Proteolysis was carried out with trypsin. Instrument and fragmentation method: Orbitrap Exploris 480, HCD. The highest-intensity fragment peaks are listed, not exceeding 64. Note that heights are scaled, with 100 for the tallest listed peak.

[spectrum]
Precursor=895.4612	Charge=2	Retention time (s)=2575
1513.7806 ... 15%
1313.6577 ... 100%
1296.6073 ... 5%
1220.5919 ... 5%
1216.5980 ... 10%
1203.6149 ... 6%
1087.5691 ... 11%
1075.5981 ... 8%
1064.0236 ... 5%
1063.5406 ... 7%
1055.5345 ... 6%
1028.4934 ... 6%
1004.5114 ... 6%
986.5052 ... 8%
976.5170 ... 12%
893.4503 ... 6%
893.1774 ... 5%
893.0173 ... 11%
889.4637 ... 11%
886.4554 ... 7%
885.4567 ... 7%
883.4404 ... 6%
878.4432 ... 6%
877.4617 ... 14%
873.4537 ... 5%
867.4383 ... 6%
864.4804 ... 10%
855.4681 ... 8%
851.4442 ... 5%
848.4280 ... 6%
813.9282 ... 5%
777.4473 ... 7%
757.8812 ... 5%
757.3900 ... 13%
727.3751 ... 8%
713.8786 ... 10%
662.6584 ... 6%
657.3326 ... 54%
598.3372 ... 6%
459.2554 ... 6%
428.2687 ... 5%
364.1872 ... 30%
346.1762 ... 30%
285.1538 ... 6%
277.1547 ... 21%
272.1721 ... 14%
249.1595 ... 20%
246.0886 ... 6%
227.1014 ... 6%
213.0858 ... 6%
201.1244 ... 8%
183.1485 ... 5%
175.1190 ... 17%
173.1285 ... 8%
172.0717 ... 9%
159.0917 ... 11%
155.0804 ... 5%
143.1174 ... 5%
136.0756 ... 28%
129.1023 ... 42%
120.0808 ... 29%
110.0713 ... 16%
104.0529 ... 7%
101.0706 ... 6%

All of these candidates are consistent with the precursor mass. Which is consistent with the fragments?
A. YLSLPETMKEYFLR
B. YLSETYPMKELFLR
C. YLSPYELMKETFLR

Candidate A. Number of matched b and y ions: 16 for A, 7 for B and 7 for C.

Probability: 0.99
Peak assignments: 104.0529 M immonium, 120.0808 F immonium, 136.0756 Y immonium, 173.1285 int. LS-CO, 175.1190 y1, 201.1244 int. LS, 227.1014 int. PE, 249.1595 a2, 277.1547 b2, 346.1762 b3-H2O, 364.1872 b3, 459.2554 b4-H2O, 598.3372 y4, 657.3326 y10^2, 713.8786 y11^2, 727.3751 y5, 757.3900 y12^2, 813.9282 y13^2, 855.4681 y6, 886.4554 precursor-H2O^2, 986.5052 y7, 1063.5406 b9, 1087.5691 y8, 1216.5980 y9, 1296.6073 y10-NH3, 1313.6577 y10, 1513.7806 y12